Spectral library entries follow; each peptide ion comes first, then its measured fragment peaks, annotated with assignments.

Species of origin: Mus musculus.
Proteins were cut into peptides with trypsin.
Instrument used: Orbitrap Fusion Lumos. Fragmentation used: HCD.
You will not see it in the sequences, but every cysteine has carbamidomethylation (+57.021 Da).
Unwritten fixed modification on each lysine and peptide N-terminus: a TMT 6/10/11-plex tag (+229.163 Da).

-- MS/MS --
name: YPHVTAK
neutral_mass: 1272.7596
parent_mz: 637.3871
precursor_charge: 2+
m/e,rel_int,label
120.08,2,
136.08,2,immonium Y
158.14,3,
166.06,8,
173.15,5,
175.12,3,
175.16,2,
176.16,5,
178.20,6,
178.20,18,
186.15,3,
188.16,6,
207.12,5,PH-CO internal
209.14,5,HV-CO internal
216.10,2,
230.16,2,
230.17,100,cleaved tag
235.12,37,PH internal
237.13,6,HV internal
276.15,2,
334.19,5,PHV internal
365.24,39,a1
366.18,3,
376.28,24,y1
392.75,6,y5++
393.23,57,b1
397.74,2,
432.27,3,y6-H2O++
435.24,3,PHVT internal
441.27,7,y6++
447.31,19,y2
488.26,2,
490.29,3,b2
504.33,2,
505.32,2,
506.27,3,PHVTA internal
548.36,62,y3
548.39,2,
599.35,7,a3
627.35,18,b3
628.38,2,p-H2O++
647.43,43,y4
652.38,4,
698.42,7,a4
706.40,2,
723.42,2,
724.41,6,
726.42,9,b4
765.40,2,
784.49,17,y5
827.46,5,b5
837.51,3,
863.53,5,y6-H2O
881.47,2,
881.54,81,y6
881.61,3,
898.50,3,b6
916.51,2,
931.35,2,
1044.60,8,
1098.62,2,
1115.64,8,
1116.64,19,
1119.65,19,
Match confidence: 99%

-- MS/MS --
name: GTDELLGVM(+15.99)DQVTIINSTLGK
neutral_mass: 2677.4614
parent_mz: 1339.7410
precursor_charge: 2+
m/e,rel_int,label
178.20,54,
188.16,5,
230.17,50,cleaved tag
287.19,5,b1
360.24,5,a2
376.28,26,y1
388.24,7,b2
431.28,5,
433.30,45,y2
502.26,4,
503.27,89,b3
546.38,28,y3
604.31,17,a4
622.32,3,
631.31,3,
632.31,100,b4
647.43,22,y4
717.40,34,a5
734.46,34,y5
744.39,3,
745.39,92,b5
830.48,26,a6
848.50,59,y6
858.48,79,b6
897.49,4,b7-H2O
915.50,84,b7
961.59,54,y7
972.56,6,
986.57,52,a8
1013.56,3,
1014.57,64,b8
1074.67,27,y8
1097.60,13,b9-CH4SO
1158.61,4,
1158.70,3,y9-NH3
1161.60,4,b9
1175.72,38,y9
1212.63,48,b10-CH4SO
1229.66,5,
1274.79,17,y10
1276.63,14,b10
1298.74,9,
1307.74,57,p-CH4SO++
1312.70,5,
1328.80,12,
1332.22,5,
1371.80,3,
1384.82,4,y11-H2O
1385.82,10,y11-NH3
1402.85,23,y11
1404.69,9,b11
1439.76,17,b12-CH4SO
1496.79,5,
1503.76,5,b12
1517.87,10,y12
1522.79,10,
1540.81,14,b13-CH4SO
1600.91,22,y13-CH4SO
1604.80,6,b13
1635.88,5,
1653.89,7,b14-CH4SO
1757.00,16,y15-CH4SO
1766.97,5,b15-CH4SO
1870.08,6,y16-CH4SO
Match confidence: 99%

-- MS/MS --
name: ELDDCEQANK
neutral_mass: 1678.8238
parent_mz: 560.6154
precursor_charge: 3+
m/e,rel_int,label
133.04,11,immonium C(cam)
133.06,3,
155.08,2,
178.20,3,
185.06,3,
199.07,7,
213.65,2,
216.14,3,
230.17,38,cleaved tag
231.06,3,DD internal
240.10,6,
290.08,4,CE internal
300.08,2,
313.24,3,
330.27,4,
331.22,3,a1
336.21,6,
342.18,2,
351.19,2,
351.68,2,
359.17,3,
359.21,17,b1
363.13,2,
376.28,31,y1
386.19,2,
386.26,2,
444.30,3,a2
454.29,3,b2-H2O
472.30,22,b2
473.29,12,y2-NH3
489.32,3,
490.32,63,y2
501.29,2,
513.29,2,
528.82,3,
544.33,4,y3-NH3
569.31,3,b3-H2O
587.32,48,b3
604.35,2,
630.37,6,
655.36,2,
671.40,2,y4-H2O
672.39,20,y4-NH3
684.34,4,b4-H2O
689.41,15,y4
701.36,3,
702.35,100,b4
719.38,12,
753.36,2,
766.39,2,
771.37,47,
783.42,8,
801.43,2,y5-NH3
818.46,3,y5
834.39,20,a5
843.46,2,
844.37,1,b5-H2O
845.35,1,
862.38,41,b5
900.41,2,
963.43,16,a6
991.42,26,b6
1008.45,2,
1119.48,2,b7
Match confidence: 99%